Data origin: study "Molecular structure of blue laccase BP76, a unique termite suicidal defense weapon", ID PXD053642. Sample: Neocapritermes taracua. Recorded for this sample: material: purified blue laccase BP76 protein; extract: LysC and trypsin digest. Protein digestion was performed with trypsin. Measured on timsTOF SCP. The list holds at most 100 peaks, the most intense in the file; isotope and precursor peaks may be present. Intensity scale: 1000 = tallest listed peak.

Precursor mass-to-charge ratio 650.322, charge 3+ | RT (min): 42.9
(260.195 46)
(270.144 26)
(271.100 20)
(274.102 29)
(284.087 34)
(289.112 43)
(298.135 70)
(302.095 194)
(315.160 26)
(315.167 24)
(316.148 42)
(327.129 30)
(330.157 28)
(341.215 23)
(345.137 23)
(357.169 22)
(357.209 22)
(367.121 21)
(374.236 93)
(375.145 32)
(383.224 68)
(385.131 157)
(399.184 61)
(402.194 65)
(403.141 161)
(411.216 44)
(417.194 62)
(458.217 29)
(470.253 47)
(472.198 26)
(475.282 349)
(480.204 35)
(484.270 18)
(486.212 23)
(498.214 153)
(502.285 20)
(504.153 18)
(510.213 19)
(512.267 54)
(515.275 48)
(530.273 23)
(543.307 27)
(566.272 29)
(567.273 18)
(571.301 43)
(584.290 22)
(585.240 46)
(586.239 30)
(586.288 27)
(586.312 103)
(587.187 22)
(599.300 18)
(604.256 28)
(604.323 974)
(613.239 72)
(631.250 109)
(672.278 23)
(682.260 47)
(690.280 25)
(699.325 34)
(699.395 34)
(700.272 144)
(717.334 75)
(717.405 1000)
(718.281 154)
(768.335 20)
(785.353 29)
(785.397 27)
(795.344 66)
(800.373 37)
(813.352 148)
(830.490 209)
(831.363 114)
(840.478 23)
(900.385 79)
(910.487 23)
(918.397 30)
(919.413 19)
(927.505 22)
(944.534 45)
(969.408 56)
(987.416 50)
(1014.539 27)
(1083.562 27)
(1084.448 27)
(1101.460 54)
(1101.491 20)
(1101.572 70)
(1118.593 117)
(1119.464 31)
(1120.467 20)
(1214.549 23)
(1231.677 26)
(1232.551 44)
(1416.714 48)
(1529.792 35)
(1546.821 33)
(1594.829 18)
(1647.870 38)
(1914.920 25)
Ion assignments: y2 (260.195), y3 (374.236), y4 (475.282), y5 (604.323), y6 (717.405), y7 (830.490), y8 (944.534), y10 (1118.593), y11 (1231.677), y14 (1546.821), y15 (1647.870), b3 (302.095), b4 (403.141), b6 (631.250), b7 (718.281), b8 (831.363), b9 (918.397), b11 (1119.464), b12 (1232.551), y3-NH3 (357.209), y5-H2O (586.312), y6-H2O (699.395), y8-NH3 (927.505), y9-NH3 (1014.539), y10-NH3 (1101.572), y13-NH3 (1416.714), y14-NH3 (1529.792), b3-H2O (284.087), b4-H2O (385.131), b5-H2O (498.214), b6-H2O (613.239), b7-H2O (700.272), b8-H2O (813.352), b9-H2O (900.385), b10-H2O (987.416), b11-H2O (1101.460), b12-H2O (1214.549), a3 (274.102), a4 (375.145), int(SSN-H2O) (271.100), int(SSN) (289.112), int(LDS-H2O) (298.135), int(LDS) (316.148), int(ETN-H2O) (327.129), int(NLL) (341.215), int(ETN) (345.137), int(ISSN) (402.194), int(TLDS) (417.194), int(LETN) (458.217), int(NLLE) (470.253), b11 M+1 (1120.467)
Candidates:
1. N[+0.9840]GETLDSISSNLLETNLK (prob. 99%)
Molecular formula: C81H137N21O34; Matched intensity: 78%; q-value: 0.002; Source protein: Laccase BP76 (A0A0S3AND7); Stretches of unproven order: N1-E3, L5-D6, L17-K18